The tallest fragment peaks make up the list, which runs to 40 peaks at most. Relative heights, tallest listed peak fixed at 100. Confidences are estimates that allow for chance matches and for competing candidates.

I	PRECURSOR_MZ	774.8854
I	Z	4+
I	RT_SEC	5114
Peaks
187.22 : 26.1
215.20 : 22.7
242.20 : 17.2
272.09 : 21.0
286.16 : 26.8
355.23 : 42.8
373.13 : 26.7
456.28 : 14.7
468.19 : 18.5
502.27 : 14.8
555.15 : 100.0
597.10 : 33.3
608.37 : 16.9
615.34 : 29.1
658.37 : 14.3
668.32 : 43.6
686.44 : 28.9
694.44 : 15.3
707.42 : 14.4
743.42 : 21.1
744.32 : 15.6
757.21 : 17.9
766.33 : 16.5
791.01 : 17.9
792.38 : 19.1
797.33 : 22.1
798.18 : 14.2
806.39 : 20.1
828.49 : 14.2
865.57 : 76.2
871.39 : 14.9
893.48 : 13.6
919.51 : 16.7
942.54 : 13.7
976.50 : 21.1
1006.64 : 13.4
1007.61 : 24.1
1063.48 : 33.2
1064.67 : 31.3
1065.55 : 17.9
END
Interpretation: SALTIQ(deam)LIQNHFVDEYDPTIEDSYRK [15%]; or SALTIQLIQN(deam)HFVDEYDPTIEDSYRK [15%]
Annotated peaks (first sequence): b4++ 187.22, b3 272.09, y2-NH3 286.16, b4-H2O 355.23, b4 373.13, b5-H2O 468.19, y9++ 555.15, b6 615.34, y5 668.32, y6 797.33, y6 M+1 798.18, y14++ 865.57, y21+++ 871.39, y7-NH3 893.48, y23+++ 942.54, y16++ 1007.61

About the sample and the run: The analysed material came from Mus musculus. Experimental condition: material: oncogene-expressing (E1A, HRas G12V) mouse embryonic fibroblasts; genotype: Rnf144b knockdown (shRNA); medium: DMEM with 10% FBS. The protease used was trypsin. Mass spectrometer: Orbitrap Eclipse. Fragmentation method: HCD. Fragment masses are of low resolution, good to about 0.5 m/z.